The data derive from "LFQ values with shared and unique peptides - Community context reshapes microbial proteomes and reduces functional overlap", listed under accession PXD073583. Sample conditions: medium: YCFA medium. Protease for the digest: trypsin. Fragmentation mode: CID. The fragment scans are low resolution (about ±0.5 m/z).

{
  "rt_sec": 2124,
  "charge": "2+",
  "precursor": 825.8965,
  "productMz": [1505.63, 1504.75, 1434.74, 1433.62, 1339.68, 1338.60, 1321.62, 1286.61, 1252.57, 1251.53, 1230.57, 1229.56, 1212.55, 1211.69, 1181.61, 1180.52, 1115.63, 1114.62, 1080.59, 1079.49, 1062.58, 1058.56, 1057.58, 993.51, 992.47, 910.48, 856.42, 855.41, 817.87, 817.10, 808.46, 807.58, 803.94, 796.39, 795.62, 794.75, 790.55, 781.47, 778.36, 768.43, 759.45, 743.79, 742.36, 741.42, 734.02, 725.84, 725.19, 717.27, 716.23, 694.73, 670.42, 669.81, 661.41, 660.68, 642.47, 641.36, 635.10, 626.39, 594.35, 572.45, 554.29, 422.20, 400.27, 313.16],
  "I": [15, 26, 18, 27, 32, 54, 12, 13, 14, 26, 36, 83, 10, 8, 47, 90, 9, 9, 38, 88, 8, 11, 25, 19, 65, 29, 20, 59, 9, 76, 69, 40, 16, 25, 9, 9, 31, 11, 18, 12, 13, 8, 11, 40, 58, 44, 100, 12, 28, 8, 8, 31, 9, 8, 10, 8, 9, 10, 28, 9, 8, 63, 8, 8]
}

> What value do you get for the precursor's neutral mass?
1649.778 Da, found by subtracting 1.00728 from the m/z and multiplying the difference by 2.

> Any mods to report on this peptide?
No modification to report.

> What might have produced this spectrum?
ALQSATSHNFGDGFAK
Certainty: 99%
Lower-ranked matches: none in contention

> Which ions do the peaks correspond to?
ion	m/z
b3	313.16
b4	400.27
y4	422.20
b6-H2O	554.29
b6	572.45
y6	594.35
y12^2	626.39
b7-H2O	641.36
y13-H2O^2	660.68
y13^2	669.81
y14^2	734.02
y7	741.42
y7 M+1	742.36
a8	768.43
b8-H2O	778.36
y15^2	790.55
b8	796.39
precursor-H2O^2	817.10
y8	855.41
y8 M+1	856.42
b9	910.48
y9	992.47
y9 M+1	993.51
b10	1057.58
b10 M+1	1058.56
y10-NH3	1062.58
y10	1079.49
y10 M+1	1080.59
b11	1114.62
y11	1180.52
y11 M+1	1181.61
b12-NH3	1212.55
b12	1229.56
b12 M+1	1230.57
y12	1251.53
y12 M+1	1252.57
b13	1286.61
y13-NH3	1321.62
y13	1338.60
y13 M+1	1339.68
b14	1433.62
b14 M+1	1434.74
b15	1504.75
b15 M+1	1505.63

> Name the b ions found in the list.
b3, b4, b6, b8, b9, b10, b11, b12, b13, b14 and b15.

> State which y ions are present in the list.
y4, y6, y7, y8, y9, y10, y11, y12, y13, y14 and y15.

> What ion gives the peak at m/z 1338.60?
m/z 1338.60, ion y13, the last 13 residues (SATSHNFGDGFAK), charge 1+.

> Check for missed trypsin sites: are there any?
It has none.